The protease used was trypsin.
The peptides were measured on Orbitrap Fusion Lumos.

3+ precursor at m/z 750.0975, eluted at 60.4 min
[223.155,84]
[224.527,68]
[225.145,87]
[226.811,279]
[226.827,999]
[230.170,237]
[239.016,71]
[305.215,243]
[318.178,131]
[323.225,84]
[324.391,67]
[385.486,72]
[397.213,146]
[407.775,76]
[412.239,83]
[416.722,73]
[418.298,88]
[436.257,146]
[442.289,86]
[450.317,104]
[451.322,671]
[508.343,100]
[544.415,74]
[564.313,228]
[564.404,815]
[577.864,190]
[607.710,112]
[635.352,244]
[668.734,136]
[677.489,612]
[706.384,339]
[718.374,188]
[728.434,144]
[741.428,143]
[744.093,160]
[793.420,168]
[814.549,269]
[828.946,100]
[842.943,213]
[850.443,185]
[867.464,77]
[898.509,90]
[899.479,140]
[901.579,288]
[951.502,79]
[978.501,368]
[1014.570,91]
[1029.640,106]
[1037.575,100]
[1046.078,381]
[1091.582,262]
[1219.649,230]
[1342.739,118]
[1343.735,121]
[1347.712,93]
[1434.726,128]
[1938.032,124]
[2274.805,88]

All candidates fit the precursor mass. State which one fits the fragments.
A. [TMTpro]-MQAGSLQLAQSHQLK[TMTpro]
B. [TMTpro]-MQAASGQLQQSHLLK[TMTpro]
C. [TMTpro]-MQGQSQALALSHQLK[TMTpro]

Candidate B. For the b and y ions, the match counts are 7 for A, 21 for B and 8 for C.

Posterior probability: 0.99
Matched peaks:
- cleaved tag, 305.22
- y4++, 407.78
- b1, 436.26
- y5-H2O++, 442.29
- y1, 451.32
- b2, 564.31
- y2, 564.40
- b3, 635.35
- y3, 677.49
- b4, 706.38
- y10++, 728.43
- precursor-H2O+++, 744.09
- b5, 793.42
- y4, 814.55
- b13++, 842.94
- b6, 850.44
- y14-NH3++, 898.51
- b14++, 899.48
- y5, 901.58
- b7, 978.50
- y6, 1029.64
- b8, 1091.58
- b9, 1219.65
- b10, 1347.71
- b11, 1434.73